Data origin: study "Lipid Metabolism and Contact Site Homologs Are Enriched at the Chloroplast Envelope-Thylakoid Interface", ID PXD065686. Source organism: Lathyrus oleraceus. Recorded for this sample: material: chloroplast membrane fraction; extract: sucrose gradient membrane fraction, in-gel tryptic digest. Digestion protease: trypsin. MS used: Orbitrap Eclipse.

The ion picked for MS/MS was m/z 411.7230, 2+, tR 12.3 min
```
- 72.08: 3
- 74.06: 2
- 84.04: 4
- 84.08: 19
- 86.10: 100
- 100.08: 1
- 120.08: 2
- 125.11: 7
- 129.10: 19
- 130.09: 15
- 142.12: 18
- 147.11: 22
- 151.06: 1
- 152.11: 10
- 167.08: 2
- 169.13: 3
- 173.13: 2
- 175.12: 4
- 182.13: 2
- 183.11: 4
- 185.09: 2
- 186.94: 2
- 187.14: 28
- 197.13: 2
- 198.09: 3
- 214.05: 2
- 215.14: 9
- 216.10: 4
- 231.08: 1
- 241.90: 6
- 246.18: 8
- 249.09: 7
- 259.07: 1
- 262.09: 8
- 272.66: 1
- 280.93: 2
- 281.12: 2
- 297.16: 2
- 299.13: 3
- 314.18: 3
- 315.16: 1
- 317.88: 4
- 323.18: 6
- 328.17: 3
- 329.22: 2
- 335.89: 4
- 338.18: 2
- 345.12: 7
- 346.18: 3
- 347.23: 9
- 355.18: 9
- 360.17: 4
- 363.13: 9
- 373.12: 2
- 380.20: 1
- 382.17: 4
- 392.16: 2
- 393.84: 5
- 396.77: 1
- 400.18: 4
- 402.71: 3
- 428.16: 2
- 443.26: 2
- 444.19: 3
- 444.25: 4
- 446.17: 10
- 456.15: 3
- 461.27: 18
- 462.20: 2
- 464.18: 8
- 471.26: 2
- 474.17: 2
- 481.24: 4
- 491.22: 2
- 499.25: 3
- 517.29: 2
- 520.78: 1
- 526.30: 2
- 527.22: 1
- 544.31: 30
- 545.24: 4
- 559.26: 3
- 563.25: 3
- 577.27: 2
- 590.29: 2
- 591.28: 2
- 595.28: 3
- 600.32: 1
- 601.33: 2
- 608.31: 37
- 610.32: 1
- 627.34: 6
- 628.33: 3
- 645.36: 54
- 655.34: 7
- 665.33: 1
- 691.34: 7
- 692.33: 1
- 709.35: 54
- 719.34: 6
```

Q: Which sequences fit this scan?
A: LTM(ox)NTVK
Confidence in the match: firm, 99%

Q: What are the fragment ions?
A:
- y1, 147.11
- y2, 246.18
- y3, 347.23
- y4, 461.27
- y5, 608.31
- y6, 709.35
- y6 2+, 355.18
- b2, 215.14
- y1-H2O, 129.10
- y1-NH3, 130.09
- y3-H2O, 329.22
- y4-H2O, 443.26
- y4-NH3, 444.25
- y5-CH4SO, 544.31
- y5-H2O, 590.29
- y5-NH3, 591.28
- y6-CH4SO, 645.36
- y6-H2O, 691.34
- y6-NH3, 692.33
- y6-CH4SO 2+, 323.18
- y6-H2O 2+, 346.18
- b2-H2O, 197.13
- b5-H2O, 559.26
- a2, 187.14
- NT-H2O internal, 198.09
- NT internal, 216.10
- TM(ox)-H2O internal, 231.08
- TM(ox) internal, 249.09
- M(ox)N internal, 262.09
- NTV-H2O internal, 297.16
- NTV internal, 315.16
- TM(ox)N-H2O internal, 345.12
- TM(ox)N internal, 363.13
- M(ox)NTV internal, 462.20
- TM(ox)NT internal, 464.18
- V immonium, 72.08
- T immonium, 74.06
- K-NH3 immonium, 84.08
- L/I immonium, 86.10

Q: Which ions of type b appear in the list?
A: b2.